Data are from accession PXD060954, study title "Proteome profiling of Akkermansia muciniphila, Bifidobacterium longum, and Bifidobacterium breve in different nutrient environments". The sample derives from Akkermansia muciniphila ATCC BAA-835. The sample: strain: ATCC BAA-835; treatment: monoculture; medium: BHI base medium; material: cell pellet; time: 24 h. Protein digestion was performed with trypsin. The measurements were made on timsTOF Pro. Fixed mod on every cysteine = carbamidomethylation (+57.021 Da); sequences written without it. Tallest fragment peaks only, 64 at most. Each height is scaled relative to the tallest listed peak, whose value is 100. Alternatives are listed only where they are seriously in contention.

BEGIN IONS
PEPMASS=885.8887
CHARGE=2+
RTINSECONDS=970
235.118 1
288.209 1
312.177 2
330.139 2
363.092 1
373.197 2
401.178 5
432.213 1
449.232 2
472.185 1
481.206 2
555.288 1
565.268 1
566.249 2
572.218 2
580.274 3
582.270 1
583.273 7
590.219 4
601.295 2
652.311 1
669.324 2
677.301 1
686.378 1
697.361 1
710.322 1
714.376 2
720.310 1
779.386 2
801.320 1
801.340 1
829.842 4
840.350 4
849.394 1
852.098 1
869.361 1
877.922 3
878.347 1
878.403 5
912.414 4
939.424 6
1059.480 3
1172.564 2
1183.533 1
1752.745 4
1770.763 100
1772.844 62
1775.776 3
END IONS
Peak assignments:
y(2)	312.177
y(3)	449.232
y(4)	580.274
y(6)	840.350
y(7)	939.424
b(6)	590.219
y(3)-NH3	432.213
y(9)-H2O(2+)	582.270
b(6)-H2O	572.218
precursor	1770.763
Possible peptides:
1. LGGSCDIEVMEMHHR: good
Modified residues: only the fixed ones | Chemical formula: C71H115N23O24S3 | Calculated monoisotopic mass: 1769.7647 Da | Precursor mass error: -1.1 ppm | Explained intensity: 47% | Protein's organism: Akkermansia muciniphila | Precursor neutral mass: 1769.763 Da | Peptide ends: one end was not made by the enzyme